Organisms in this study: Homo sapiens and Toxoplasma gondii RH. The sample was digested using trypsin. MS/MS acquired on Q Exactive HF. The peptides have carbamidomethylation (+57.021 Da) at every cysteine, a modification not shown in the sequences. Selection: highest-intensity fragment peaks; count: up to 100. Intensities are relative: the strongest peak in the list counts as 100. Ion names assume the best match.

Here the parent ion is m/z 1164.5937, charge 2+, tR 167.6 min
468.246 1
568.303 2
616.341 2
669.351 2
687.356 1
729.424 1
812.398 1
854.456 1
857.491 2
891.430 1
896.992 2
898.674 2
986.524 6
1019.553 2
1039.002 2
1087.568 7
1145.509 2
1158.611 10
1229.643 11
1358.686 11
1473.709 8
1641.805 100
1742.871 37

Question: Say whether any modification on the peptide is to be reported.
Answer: Negative.

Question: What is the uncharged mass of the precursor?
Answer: 2327.173 Da, where the mass equals 2 times (m/z − 1.00728).

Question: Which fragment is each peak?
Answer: {"y5": 616.341, "y6": 729.424, "y7": 857.491, "y8": 986.524, "y9": 1087.568, "y10": 1158.611, "y11": 1229.643, "y12": 1358.686, "y13": 1473.709, "y15": 1641.805, "y16": 1742.871, "b7": 687.356, "y15-H2O 2+": 812.398, "b6-H2O": 568.303, "b7-H2O": 669.351}

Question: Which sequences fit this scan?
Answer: TTLNGVTPADEAATEQLAEQLR
Certainty: near certain, 99%
Runners-up: none

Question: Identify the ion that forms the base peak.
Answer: m/z 1641.805 represents y15, namely the last 15 residues (PADEAATEQLAEQLR), charge 1+.

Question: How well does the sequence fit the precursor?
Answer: Computed m/z 1164.5875, giving +5.3 ppm error.

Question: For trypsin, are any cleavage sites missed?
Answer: None were missed.